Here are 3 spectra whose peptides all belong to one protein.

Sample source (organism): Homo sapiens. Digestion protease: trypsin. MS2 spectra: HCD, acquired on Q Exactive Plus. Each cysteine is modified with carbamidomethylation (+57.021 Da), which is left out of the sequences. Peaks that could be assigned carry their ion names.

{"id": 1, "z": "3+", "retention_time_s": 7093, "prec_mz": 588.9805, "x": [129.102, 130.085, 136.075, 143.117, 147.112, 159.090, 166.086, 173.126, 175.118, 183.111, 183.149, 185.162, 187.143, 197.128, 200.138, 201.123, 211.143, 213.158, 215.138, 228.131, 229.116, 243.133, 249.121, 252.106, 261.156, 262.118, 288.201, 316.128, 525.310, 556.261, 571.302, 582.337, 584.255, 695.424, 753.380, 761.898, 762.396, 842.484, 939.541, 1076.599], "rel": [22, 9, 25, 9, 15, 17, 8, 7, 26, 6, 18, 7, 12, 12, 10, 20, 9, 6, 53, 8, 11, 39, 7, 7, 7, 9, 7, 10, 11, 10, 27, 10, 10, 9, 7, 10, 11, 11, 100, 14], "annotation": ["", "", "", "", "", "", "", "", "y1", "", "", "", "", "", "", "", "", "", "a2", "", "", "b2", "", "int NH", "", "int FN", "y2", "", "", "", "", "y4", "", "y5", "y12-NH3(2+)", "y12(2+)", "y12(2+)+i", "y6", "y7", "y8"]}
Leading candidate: IEFNANHPFLFFIR [confident, 99%]

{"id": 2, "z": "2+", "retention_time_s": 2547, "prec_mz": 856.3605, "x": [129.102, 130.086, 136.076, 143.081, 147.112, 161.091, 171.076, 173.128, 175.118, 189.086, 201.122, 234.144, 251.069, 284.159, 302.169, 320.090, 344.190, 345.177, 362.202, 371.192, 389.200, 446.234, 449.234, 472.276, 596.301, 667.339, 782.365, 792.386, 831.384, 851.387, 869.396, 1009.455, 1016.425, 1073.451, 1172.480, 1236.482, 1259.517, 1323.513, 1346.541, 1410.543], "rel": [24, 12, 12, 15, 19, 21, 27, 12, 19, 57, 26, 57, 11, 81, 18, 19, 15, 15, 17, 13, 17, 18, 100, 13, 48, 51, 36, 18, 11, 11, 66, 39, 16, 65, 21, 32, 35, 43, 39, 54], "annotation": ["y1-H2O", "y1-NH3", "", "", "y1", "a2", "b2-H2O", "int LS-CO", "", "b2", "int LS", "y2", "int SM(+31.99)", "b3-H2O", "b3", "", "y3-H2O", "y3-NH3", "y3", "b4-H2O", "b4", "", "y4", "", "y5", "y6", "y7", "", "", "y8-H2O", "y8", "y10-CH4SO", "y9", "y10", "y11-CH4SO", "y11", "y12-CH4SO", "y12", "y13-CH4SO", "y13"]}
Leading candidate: STLSSM(+31.99)GM(+15.99)SDAFSQSK [probable, 90%]

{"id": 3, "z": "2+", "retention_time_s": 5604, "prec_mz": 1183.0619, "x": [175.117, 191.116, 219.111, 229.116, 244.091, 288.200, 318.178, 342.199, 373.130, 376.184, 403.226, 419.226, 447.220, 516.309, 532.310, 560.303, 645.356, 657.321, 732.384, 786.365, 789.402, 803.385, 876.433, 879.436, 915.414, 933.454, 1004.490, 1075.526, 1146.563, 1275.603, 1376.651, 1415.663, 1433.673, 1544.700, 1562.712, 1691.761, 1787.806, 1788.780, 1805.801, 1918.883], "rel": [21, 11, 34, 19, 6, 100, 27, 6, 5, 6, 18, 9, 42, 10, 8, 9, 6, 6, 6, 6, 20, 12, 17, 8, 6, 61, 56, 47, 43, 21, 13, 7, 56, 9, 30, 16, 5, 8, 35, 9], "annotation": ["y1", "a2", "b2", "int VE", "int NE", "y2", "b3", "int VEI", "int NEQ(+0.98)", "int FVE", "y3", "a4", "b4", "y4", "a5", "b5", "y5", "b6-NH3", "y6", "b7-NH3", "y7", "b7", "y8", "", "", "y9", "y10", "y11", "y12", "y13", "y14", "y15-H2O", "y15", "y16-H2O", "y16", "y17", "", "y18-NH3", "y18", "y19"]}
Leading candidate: AFVEINEQ(+0.98)GTEAAAGSGSEIDIR [confident, 99%]

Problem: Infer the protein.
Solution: Serpin B10 (SERPINB10, P48595).

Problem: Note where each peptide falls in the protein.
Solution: STLSSMGMSDAFSQSK (304-319), AFVEINEQGTEAAAGSGSEIDIR (340-362), IEFNANHPFLFFIR (368-381).

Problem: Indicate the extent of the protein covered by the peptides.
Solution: The sequence coverage is 53 of 397 residues, equal to 13%.